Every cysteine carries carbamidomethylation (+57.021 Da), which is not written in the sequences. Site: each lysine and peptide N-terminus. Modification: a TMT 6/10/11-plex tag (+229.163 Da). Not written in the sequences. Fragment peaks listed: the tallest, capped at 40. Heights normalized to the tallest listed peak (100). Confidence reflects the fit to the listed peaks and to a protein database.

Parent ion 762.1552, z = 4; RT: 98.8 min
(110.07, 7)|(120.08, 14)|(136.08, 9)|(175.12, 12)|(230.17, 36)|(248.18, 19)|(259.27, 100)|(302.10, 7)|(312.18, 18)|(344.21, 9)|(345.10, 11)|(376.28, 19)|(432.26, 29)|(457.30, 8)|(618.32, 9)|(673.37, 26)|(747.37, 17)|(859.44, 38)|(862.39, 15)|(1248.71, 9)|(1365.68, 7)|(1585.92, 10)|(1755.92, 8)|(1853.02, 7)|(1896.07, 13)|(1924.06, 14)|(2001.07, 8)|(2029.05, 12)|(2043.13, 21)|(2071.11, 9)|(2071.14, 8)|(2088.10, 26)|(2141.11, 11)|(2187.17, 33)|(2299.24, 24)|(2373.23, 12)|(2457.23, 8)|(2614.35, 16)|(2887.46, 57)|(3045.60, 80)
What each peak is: none made
Ranking: not identified

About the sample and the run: The sample was obtained from Bacillus subtilis PY79. Proteins were cut into peptides with trypsin. Note that the instrument was Orbitrap Fusion.